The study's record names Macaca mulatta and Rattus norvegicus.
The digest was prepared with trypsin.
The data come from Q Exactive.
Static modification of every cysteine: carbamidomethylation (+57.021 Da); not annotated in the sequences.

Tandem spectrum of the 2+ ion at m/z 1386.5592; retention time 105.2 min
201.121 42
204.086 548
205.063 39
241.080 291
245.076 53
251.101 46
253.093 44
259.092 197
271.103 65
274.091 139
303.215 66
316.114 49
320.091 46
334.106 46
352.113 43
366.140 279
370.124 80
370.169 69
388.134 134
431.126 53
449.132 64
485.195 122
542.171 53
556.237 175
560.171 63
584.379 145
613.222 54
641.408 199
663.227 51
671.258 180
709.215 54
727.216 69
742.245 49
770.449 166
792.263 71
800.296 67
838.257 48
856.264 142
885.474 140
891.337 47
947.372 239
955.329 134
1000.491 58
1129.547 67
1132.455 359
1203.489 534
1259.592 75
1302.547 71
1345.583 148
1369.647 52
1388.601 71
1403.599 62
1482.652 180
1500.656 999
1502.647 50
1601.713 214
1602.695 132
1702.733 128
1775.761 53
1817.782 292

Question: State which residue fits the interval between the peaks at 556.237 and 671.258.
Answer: Subtraction gives 115.021, which matches the residue mass of aspartate (D) (115.027).

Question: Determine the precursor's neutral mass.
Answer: By the relation M = (m/z − 1.00728) × 2, M is 2771.104 Da.

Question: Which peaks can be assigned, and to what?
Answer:
* 271.103 = y2 +DH
* 370.169 = y3 +V
* 485.195 = y4 +D
* 556.237 = y5 +A
* 671.258 = y6 +D
* 800.296 = y7 +E
* 947.372 = y8 +F
* 1132.455 = y10 +GQ
* 1203.489 = y11 +A
* 1302.547 = y12 +V
* 1403.599 = y13 +T
* 1500.656 = y14 +P
* 1601.713 = y15 +T
* 1702.733 = y16 +T
* 1817.782 = y17 +D
* 727.216 = b6
* 856.264 = b7 +E
* 955.329 = b8 +V
* 253.093 = y2-H2O
* 1482.652 = y14-H2O
* 663.227 = b6-CH4SO
* 709.215 = b6-H2O
* 792.263 = b7-CH4SO
* 838.257 = b7-H2O
* 891.337 = b8-CH4SO
* 251.101 = a2
* 201.121 = internal TV
* 205.063 = internal GM[Oxidation]
* 245.076 = internal ED
* 316.114 = internal EDA
* 320.091 = internal DGM[Oxidation]
* 334.106 = internal GM[Oxidation]E
* 449.132 = internal EDGM[Oxidation]

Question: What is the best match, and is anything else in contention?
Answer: DYEDGM[Oxidation]EVDTTPTVAGQFEDADVDH, probability 99%

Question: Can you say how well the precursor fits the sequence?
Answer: By calculation the m/z is 1386.5587, which means an error of +0.4 ppm.

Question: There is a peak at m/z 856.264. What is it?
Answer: m/z 856.264 is assigned as b7, that is, the first 7 residues (DYEDGME), charge 1+.